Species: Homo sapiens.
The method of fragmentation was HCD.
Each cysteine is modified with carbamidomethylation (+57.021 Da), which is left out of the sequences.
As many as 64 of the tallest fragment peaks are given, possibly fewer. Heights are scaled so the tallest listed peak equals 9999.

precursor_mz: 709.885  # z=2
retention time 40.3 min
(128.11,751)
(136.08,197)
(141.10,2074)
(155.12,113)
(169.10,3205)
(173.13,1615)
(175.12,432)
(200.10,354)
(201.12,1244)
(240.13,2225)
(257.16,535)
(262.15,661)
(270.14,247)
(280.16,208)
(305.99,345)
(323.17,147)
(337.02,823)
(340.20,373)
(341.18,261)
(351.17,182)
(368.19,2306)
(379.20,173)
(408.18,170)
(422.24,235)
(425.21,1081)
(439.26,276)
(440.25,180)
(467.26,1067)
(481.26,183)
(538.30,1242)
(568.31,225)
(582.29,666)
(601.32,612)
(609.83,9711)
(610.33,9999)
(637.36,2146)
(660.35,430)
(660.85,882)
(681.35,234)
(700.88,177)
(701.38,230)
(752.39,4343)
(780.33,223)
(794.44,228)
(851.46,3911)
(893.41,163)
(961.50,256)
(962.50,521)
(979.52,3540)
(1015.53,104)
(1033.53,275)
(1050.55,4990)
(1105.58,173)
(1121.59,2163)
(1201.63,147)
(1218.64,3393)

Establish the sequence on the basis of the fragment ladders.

For the precursor at m/z 709.885 in charge state 2+, the neutral mass is 1417.755 Da.

y series, reading in from the C-terminus, initial value water plus a proton (19.018):
y1 175.12: +156.10 = R
y2 262.15: +87.03 = S
y3 425.21: +163.06 = Y
y4 538.30: +113.09 = L/I
y5 637.36: +99.06 = V
y6 752.39: +115.03 = D
y7 851.46: +99.07 = V
y8 979.52: +128.06 = Q
y9 1050.55: +71.03 = A
y10 1121.59: +71.04 = A
y11 1218.64: +97.05 = P
The last y ion falls 200.12 short of MH+, which corresponds to a gap, perhaps L/I + S, or T + V

b ladder (N-terminus first), start = proton (1.007):
b2 201.12: +200.11 = a gap, perhaps L/I + S, or T + V
b ion 568.31: +367.19 = a gap of unknown composition

So far the sequence reads [200.11 Da]PAAQVDVLYSR, with masses in place of the unread parts. Any L could be I.

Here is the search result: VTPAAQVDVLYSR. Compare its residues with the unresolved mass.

200.11 = VT (calculated 200.116)
Whole peptide: calculated 1417.757 Da, measured 1417.755.

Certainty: 0.99
Peak assignments: Imm-Y = 136.08 | internal PA-CO = 141.10 | internal PA = 169.10 | a2 = 173.13 | y1 = 175.12 | internal AQ = 200.10 | b2 = 201.12 | internal PAA = 240.13 | y2 = 262.15 | internal TPA = 270.14 | b3-H2O = 280.16 | internal TPAA = 341.18 | internal PAAQ = 368.19 | y3-NH3 = 408.18 | b5-H2O = 422.24 | y3 = 425.21 | internal PAAQV = 467.26 | y8-H2O++ = 481.26 | y4 = 538.30 | b6 = 568.31 | internal PAAQVD = 582.29 | y11-NH3++ = 601.32 | y11++ = 609.83 | y11++ iso1 = 610.33 | y5 = 637.36 | y12++ = 660.35 | prec-H2O++ = 700.88 | prec-NH3++ = 701.38 | y6 = 752.39 | y7 = 851.46 | y8-H2O = 961.50 | y8-NH3 = 962.50 | y8 = 979.52 | y9-NH3 = 1033.53 | y9 = 1050.55 | y10 = 1121.59 | y11 = 1218.64